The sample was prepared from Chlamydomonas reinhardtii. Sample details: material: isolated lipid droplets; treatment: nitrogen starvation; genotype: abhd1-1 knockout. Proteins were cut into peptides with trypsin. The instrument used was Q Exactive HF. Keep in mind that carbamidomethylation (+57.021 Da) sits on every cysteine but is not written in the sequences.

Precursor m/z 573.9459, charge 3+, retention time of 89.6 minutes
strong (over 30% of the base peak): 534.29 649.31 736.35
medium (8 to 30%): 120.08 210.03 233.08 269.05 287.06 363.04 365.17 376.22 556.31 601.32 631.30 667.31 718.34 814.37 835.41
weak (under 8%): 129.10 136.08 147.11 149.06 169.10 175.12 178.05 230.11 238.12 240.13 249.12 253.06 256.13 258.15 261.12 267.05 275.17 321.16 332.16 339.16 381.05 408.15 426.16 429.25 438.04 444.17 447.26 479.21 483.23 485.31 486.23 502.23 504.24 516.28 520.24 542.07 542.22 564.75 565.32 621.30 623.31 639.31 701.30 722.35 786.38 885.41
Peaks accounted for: 147.11 y1 +K, 275.17 y2 +Q, 376.22 y3 +T, 447.26 y4 +A, 534.29 y5 +S, 649.31 y6 +N[+0.9840], 736.35 y7 +S, 835.41 y8 +V, 261.12 b2 +YP, 332.16 b3 +A, 520.24 b5 +ST, 667.31 b6 +F, 814.37 b7 +F, 885.41 b8 +A, 129.10 y1-H2O, 258.15 y2-NH3, 429.25 y4-H2O, 516.28 y5-H2O, 631.30 y6-H2O, 718.34 y7-H2O, 502.23 b5-H2O, 639.31 a6, 786.38 a7, 169.10 int PA, 230.11 int TQ, 238.12 int PAS-H2O, 249.12 int TF, 256.13 int PAS, 483.23 int STFF, 504.24 int PASTF, 120.08 F immonium, 136.08 Y immonium
Leading candidate: YPASTFFAVSN[+0.9840]SATQK
Estimated probability: 99%
Modified residues: deamidation on N11 | Chemical formula: C78H114N18O26 | Calculated mass: 1718.8152 Da | Precursor mass error: +0.4 ppm | Share of listed intensity explained: 66% | Bonds covered: 13 of 15 | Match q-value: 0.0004 | Source protein: Uncharacterized protein (CHLRE_09g398700v5, A0A2K3DCZ6) | Position in protein: 160-175 | Taxon: Chlamydomonas reinhardtii | Measured neutral mass: 1718.816 Da